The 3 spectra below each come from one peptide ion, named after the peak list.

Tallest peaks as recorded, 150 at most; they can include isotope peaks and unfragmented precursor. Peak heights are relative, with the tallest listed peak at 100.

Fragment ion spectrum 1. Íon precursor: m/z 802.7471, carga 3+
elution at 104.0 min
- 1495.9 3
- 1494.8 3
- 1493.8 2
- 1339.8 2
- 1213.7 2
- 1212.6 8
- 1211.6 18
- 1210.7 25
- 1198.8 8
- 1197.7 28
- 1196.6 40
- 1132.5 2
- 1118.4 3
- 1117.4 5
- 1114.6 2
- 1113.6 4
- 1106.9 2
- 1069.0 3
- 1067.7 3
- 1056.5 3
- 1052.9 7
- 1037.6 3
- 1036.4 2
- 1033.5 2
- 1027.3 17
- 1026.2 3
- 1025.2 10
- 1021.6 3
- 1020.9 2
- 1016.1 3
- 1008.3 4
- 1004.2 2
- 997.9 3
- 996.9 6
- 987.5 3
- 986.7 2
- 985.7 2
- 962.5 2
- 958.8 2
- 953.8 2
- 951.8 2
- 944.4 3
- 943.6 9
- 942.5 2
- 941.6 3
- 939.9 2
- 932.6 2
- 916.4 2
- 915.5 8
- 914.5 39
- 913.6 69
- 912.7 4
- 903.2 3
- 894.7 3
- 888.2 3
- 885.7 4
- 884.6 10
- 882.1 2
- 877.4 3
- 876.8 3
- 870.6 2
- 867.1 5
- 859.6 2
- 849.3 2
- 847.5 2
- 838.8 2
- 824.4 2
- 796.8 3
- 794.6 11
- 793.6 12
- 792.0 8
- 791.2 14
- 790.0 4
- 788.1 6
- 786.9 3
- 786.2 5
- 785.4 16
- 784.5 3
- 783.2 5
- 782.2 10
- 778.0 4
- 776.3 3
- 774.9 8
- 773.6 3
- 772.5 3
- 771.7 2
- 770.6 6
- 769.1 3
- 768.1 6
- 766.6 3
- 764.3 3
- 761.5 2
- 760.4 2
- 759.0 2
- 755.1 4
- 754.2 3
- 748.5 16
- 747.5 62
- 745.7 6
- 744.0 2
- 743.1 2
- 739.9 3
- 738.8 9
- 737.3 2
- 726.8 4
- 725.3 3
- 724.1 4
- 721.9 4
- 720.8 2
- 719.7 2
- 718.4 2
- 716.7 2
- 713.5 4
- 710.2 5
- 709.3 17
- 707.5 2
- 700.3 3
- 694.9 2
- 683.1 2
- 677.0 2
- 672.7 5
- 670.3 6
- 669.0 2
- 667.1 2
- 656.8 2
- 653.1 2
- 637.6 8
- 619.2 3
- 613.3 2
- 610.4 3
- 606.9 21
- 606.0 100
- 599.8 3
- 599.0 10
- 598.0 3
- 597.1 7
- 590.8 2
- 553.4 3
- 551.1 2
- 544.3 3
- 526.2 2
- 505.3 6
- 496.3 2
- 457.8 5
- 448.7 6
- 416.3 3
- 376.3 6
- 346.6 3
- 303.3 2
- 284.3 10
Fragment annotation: 416.3 y3 +LQR | 884.6 y7 | 941.6 y8 +G | 1056.5 y9 +N(+0.98) | 1113.6 y10 +G | 1210.7 y11 +P | 606.0 y11++ | 1493.8 y14 +PGE | 747.5 y14++ | 553.4 b3 +(+229.16)-LPL | 713.5 b4 +C(+57.02) | 913.6 b6 +SL | 1067.7 b8 +PG | 1196.6 b9 +E | 599.0 b9++ | 738.8 y14-H2O++ or y14-NH3++ | 885.7 y7 isotope | 914.5 b6 isotope | 942.5 y8 isotope | 1114.6 y10 isotope | 1197.7 b9 isotope | 1211.6 y11 isotope
Peptide call: (+229.16)-LPLC(+57.02)SLPGEPGN(+0.98)GPDQQLQR (95%)
Modifications: a TMT 6/10/11-plex tag on the N-terminus, carbamidomethylation on C4 and deamidation on N12 | Precursor mass error: -0.7 ppm | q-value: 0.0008 | Residues whose order the peaks leave open: L1-L3, S5-L6, P7-G8, P14-Q17, L18-R20

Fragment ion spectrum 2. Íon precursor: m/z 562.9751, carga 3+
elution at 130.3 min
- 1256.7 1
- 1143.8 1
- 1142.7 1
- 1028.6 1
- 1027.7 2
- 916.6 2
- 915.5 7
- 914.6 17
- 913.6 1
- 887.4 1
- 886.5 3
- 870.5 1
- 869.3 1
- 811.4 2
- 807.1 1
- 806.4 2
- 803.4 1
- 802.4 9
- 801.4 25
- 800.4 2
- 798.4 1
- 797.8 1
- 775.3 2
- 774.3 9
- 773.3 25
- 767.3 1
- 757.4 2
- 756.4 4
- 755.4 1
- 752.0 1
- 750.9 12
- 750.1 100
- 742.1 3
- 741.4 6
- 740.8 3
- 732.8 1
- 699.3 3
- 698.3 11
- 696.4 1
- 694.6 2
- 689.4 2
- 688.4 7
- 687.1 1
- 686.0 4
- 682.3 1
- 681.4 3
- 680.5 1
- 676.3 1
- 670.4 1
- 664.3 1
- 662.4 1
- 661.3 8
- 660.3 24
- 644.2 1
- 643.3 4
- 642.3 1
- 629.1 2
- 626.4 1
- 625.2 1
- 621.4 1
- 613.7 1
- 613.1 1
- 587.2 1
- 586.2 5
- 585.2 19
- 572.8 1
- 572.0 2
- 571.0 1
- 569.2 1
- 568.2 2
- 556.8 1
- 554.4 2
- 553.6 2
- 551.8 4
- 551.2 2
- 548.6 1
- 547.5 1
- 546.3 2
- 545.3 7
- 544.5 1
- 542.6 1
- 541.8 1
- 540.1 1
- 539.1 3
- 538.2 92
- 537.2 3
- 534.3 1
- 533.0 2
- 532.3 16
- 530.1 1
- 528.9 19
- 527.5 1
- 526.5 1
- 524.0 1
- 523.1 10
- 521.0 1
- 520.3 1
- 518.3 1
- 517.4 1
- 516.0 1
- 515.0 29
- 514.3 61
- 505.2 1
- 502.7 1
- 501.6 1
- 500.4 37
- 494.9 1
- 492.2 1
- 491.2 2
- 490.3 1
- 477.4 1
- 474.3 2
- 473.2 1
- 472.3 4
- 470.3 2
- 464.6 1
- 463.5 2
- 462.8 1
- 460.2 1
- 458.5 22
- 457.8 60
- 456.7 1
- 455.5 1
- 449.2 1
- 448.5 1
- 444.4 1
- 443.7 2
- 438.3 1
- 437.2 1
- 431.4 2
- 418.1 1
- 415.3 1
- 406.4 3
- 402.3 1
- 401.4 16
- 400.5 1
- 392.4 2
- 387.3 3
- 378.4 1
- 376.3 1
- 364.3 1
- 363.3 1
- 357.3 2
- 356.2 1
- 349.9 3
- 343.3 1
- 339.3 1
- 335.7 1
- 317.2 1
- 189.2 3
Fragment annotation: 189.2 y2 +LG | 545.3 y5 +NNQ | 660.3 y6 +D | 773.3 y7 +L | 886.5 y8 +I | 688.4 b4 | 801.4 b5 +L | 401.4 b5++ | 914.6 b6 +I | 457.8 b6++ | 1027.7 b7 +L | 514.3 b7++ | 572.0 b8++ +D | 629.1 b9++ +N | 750.1 b11++ +NQ | 643.3 y6-NH3 | 756.4 y7-NH3 | 500.4 y9++ or b11+++ | 546.3 y5 isotope | 644.2 y6-NH3 isotope | 661.3 y6 isotope | 689.4 b4 isotope | 757.4 y7-NH3 isotope | 774.3 y7 isotope | 802.4 b5 isotope | 887.4 y8 isotope | 915.5 b6 isotope | 1028.6 b7 isotope
Peptide call: (+229.16)-SLEELILDNNQLG (90%)
Modifications: a TMT 6/10/11-plex tag on the N-terminus | Precursor mass error: -0.2 ppm | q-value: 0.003 | Residues whose order the peaks leave open: S1-E4, N10-Q11, L12-G13

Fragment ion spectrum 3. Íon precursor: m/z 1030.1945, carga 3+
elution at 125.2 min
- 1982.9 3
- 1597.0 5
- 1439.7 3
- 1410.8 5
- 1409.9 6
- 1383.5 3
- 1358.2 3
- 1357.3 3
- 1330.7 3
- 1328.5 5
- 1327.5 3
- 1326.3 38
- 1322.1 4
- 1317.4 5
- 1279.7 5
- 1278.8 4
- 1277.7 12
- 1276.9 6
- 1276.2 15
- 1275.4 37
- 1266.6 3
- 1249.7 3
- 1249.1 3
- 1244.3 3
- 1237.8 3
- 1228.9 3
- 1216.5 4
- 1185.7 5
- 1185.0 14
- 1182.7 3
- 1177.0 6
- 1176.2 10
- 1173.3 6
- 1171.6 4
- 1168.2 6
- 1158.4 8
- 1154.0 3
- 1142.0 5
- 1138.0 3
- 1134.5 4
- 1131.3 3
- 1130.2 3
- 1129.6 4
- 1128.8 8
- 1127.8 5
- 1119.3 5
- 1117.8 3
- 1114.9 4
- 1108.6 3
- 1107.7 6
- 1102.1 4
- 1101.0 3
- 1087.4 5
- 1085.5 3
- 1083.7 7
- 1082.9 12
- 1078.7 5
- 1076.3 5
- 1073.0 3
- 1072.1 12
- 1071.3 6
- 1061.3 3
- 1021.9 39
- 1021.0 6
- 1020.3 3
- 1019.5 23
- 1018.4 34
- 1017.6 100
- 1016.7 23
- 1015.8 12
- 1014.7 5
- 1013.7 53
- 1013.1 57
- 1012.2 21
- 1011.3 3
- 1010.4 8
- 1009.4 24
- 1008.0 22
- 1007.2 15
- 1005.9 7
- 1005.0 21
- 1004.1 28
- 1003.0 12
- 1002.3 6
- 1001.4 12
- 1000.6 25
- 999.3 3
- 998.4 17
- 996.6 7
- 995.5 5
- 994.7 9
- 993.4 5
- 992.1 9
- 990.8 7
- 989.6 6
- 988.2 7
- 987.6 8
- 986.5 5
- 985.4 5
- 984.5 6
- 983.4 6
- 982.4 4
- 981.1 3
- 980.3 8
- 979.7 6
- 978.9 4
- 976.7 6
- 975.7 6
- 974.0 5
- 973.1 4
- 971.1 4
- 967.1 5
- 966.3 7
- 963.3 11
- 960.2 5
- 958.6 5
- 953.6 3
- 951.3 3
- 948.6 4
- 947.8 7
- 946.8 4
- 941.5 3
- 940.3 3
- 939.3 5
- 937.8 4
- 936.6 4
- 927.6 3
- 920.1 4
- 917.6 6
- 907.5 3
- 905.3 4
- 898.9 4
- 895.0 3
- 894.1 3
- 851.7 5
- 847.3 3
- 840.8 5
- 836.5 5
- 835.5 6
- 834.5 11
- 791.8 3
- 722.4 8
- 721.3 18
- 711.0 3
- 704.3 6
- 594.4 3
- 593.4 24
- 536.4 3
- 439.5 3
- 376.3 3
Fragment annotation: 376.3 y1 +K(+229.16) | 536.4 y2 +C(+57.02) | 593.4 y3 +G | 721.3 y4 +Q | 834.5 y5 +I | 1107.7 y7 +C(+57.02)I | 1176.2 y17++ | 1275.4 y19++ +PT | 1237.8 b11 | 1409.9 b13 +TA | 1185.0 b20++ | 594.4 y3 isotope | 722.4 y4 isotope | 1410.8 b13 isotope
Peptide call: VILITPTPLC(+57.02)ETAWEEQC(+57.02)IIQGC(+57.02)K(+229.16) (90%)
Modifications: carbamidomethylation on C10, carbamidomethylation on C18, carbamidomethylation on C23 and a TMT 6/10/11-plex tag on K24 | Precursor mass error: -0.9 ppm | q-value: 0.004 | Residues whose order the peaks leave open: V1-T5, P6-T7, P8-E11, T12-A13, W14-Q17, C18-I19

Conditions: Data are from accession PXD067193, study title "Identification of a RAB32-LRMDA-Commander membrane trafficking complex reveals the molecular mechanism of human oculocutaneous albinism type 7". Taxonomy: Homo sapiens. The study identifies LRMDA as a Commander (Retriever) binding protein that links Commander to RAB32, and tests its role in melanosome biogenesis and oculocutaneous albinism type 7. GFP-trap interactomes of GFP-LRMDA (wild type and point mutants) versus GFP in RPE1-hTERT cells, and of GFP-VPS26C in MNT1 melanocytes, were quantified with TMT multiplexed proteomics. The sample: material: GFP-trap pulldown from cultured cells; treatment: GFP-trap pull-down; method: TMT 10plex, high-pH fractionated, SPS-MS3, Proteome Discoverer result file. Digestion protease: trypsin. Tandem mass spectra were obtained by CID. MS2 resolution: low (0.5 m/z tolerance).